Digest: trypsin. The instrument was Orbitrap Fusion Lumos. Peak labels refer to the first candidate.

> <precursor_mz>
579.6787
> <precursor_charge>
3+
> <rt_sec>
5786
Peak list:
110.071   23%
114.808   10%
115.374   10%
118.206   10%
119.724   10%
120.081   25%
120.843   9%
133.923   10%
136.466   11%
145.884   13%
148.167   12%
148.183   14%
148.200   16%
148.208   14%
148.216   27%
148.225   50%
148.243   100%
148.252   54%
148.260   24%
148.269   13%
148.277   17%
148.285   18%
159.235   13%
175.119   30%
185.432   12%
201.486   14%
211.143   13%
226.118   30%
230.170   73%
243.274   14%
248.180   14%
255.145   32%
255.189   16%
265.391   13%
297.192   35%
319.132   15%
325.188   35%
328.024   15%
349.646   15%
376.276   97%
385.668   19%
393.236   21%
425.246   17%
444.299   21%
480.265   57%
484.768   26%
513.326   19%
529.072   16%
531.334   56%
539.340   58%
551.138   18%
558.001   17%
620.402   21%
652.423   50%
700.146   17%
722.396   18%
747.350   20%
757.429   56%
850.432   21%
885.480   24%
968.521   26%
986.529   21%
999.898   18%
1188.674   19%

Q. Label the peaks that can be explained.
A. 376.276 (y1), 539.340 (y2), 652.423 (y3), 444.299 (b2), 531.334 (b3), 757.429 (b5), 885.480 (b6), 986.529 (b7), 1188.674 (y8-H2O), 513.326 (b3-H2O), 968.521 (b7-H2O), 230.170 (intact tag)

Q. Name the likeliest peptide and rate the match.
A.
1. (tmt)-TLSPEQTVLYK(tmt)	99%

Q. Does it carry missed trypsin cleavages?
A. No missed cleavages.

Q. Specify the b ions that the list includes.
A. b2, b3, b5, b6 and b7.

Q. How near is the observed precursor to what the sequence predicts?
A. Using the theoretical m/z of 579.6781, one obtains an error of +1.0 ppm.